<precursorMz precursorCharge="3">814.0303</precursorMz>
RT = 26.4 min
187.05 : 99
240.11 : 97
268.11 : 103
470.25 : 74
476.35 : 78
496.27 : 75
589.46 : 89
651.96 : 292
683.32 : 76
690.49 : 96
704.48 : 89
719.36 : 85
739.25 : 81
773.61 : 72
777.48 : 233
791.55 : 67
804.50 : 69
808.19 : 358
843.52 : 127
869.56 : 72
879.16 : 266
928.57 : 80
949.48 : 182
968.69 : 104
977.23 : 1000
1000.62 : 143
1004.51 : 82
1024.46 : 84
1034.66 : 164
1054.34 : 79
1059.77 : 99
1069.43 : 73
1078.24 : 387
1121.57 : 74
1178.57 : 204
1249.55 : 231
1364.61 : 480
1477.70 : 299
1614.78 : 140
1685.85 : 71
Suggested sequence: EGVSDPVAAHIDAGGDGDSGHAYSR
Reliability: almost certain, 99%
Modified residues: none
Bond coverage: 17 of 24
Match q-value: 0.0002
Observed mass: 2439.069 Da
Peaks accounted for:
- 187.05: b2
- 268.11: b3-H2O
- 470.25: b5-H2O
- 496.27: y4
- 690.49: y6
- 719.36: y22+++
- 739.25: y15++
- 777.48: y7
- 843.52: y17++
- 879.16: y18++
- 928.57: y19++
- 949.48: y9
- 977.23: y20++
- 1034.66: y21++
- 1078.24: y22++
- 1121.57: y11
- 1178.57: y12
- 1249.55: y13
- 1364.61: y14
- 1477.70: y15
- 1614.78: y16
- 1685.85: y17

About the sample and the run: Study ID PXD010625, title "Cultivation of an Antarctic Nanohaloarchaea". Digestion was done with trypsin. Which instrument? Orbitrap Fusion Lumos. Expect fragment mass errors of up to 0.5 m/z.